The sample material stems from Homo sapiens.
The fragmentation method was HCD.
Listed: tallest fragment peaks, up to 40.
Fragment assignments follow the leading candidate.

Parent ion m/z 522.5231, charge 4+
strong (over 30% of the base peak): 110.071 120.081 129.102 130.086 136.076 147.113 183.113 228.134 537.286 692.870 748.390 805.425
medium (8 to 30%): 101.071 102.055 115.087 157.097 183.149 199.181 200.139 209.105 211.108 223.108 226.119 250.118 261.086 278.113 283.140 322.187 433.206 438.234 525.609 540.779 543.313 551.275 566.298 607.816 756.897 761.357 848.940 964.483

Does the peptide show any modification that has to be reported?
Nope.

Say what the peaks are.
m/z 101.071: imm Q
m/z 110.071: imm H
m/z 129.102: y1-H2O
m/z 130.086: y1-NH3
m/z 136.076: imm Y
m/z 147.113: y1
m/z 200.139: a2
m/z 211.108: b2-NH3
m/z 226.119: int PQ
m/z 228.134: b2
m/z 250.118: int NY-CO
m/z 278.113: int NY
m/z 283.140: int PQG
m/z 438.234: y3
m/z 537.286: y14^3
m/z 551.275: y9^2
m/z 566.298: y15^3
m/z 607.816: y10^2
m/z 692.870: y12^2
m/z 748.390: y13-NH3^2
m/z 756.897: y13^2
m/z 805.425: y14^2
m/z 848.940: y15^2
m/z 964.483: y8

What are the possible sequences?
- LNYSPQGILHTRGPDQYK (very high)

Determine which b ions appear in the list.
b2.

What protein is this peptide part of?
Aldehyde oxidase (AOX1, Q06278), residues 1220 to 1237.

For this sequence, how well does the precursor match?
Calculated m/z: 522.5222; error: +1.8 ppm.

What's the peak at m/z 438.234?
Peak at m/z 438.234, assigned y3: the last 3 residues (QYK), charge 1+.